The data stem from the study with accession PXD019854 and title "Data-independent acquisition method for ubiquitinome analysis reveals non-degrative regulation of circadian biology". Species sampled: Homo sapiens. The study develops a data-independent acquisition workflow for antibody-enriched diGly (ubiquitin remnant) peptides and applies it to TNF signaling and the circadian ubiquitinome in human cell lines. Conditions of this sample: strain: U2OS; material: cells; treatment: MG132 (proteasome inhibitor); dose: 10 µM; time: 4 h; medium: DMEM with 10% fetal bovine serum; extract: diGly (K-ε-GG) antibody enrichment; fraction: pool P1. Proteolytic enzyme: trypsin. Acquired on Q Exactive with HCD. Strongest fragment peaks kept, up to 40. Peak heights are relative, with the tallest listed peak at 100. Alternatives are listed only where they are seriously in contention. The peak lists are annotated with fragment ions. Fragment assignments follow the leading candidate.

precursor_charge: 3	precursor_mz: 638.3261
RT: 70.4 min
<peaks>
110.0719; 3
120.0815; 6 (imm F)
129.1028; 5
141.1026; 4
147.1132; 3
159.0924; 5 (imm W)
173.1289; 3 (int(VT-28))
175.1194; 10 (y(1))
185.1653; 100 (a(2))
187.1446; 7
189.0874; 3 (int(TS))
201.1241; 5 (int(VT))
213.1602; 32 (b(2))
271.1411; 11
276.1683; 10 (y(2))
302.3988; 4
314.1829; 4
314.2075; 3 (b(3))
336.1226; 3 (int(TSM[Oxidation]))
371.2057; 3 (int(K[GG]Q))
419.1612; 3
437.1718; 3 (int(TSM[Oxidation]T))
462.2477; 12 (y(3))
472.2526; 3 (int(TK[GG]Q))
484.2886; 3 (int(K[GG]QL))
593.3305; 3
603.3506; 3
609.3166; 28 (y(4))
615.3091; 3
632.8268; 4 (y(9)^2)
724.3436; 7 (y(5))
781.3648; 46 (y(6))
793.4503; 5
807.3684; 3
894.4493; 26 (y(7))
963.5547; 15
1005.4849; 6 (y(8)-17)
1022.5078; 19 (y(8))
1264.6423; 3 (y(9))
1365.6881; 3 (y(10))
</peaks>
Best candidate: LVTSM[Oxidation]TK[GG]QLGDFWTR - 99%
Mods: oxidation on M5 and a diglycine remnant of ubiquitin on K7
Calculated mass: 1911.9513 Da
Explained intensity: 82%
Taxon: Homo sapiens
Precursor neutral mass: 1911.956 Da